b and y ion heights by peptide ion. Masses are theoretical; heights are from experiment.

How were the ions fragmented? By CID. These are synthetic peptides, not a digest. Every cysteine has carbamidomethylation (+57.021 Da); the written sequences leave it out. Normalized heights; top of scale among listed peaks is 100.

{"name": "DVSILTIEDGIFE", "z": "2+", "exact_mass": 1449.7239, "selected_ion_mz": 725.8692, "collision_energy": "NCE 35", "mz": [215.103,295.129,302.135,408.213,415.219,465.234,528.303,580.261,629.350,709.304,742.435,822.388,871.477,923.436,986.504,1036.520,1043.526,1149.604,1156.610,1236.636,1303.678], "relInt": [2,20,1,3,13,9,38,37,55,100,8,82,21,80,5,30,4,4,31,2,22], "assignment": ["b2","y2","b3","y3","b4","y4","b5","y5","b6","y6","b7","y7","b8","y8","b9","y9","b10","y10","b11","y11","b12"]}

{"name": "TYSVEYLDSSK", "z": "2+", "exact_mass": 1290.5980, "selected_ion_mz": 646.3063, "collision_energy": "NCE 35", "mz": [234.145,265.118,321.177,352.150,421.201,436.204,451.219,470.735,514.251,549.288,580.261,595.782,712.351,743.325,841.394,856.409,940.462,971.436,1027.494,1058.468,1145.500,1190.558], "relInt": [1,23,4,4,1,14,2,1,2,8,5,3,21,2,32,3,15,4,100,1,1,1], "assignment": ["y2","b2","y3","b3","y7^2","y4","b4","y8^2","y9^2","y5","b5","y10^2","y6","b6","y7","b7","y8","b8","y9","b9","b10","y10"]}

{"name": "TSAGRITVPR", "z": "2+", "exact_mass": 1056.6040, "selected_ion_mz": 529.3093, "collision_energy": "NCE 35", "mz": [175.119,189.087,237.127,260.124,272.172,293.190,317.146,344.193,371.240,393.727,399.751,435.269,442.253,472.288,473.247,478.785,585.372,586.331,687.378,741.473,786.447,798.494,869.532,883.500,956.564], "relInt": [40,6,2,3,63,2,2,4,29,1,7,22,12,99,64,27,94,35,14,5,100,2,2,26,1], "assignment": ["y1","b2","b5^2","b3","y2","y5^2","b4","b7^2","y3","b8^2","y7^2","y8^2","b9^2","y4","b5","y9^2","y5","b6","b7","y6","b8","y7","y8","b9","y9"]}

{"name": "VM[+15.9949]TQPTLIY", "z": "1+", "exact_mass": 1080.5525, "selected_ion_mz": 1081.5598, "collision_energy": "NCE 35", "mz": [348.159,408.249,476.217,509.297,573.270,606.350,674.318,734.408,787.402,835.456,900.486,982.491], "relInt": [1,1,5,1,1,31,4,3,32,4,100,1], "assignment": ["b3","y3","b4","y4","b5","y5","b6","y6","b7","y7","b8","y8"]}

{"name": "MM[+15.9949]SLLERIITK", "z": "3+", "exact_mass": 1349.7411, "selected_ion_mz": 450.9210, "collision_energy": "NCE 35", "mz": [147.113,181.126,248.160,279.083,315.719,361.245,366.115,380.240,436.782,439.217,474.329,479.199,493.324,495.759,536.840,552.301,592.283,602.825,610.358,630.430,721.326,759.472,872.556,877.427,985.640,990.511,1072.672,1103.595], "relInt": [2,1,4,7,3,1,2,3,7,6,2,2,9,3,100,3,2,8,87,1,1,1,1,1,1,1,1,1], "assignment": ["y1","y3^2","y2","b2","y5^2","y3","b3","y6^2","y7^2","b7^2","y4","b4","y8^2","b8^2","y9^2","b9^2","b5","b10^2","y10^2","y5","b6","y6","y7","b7","y8","b8","y9","b9"]}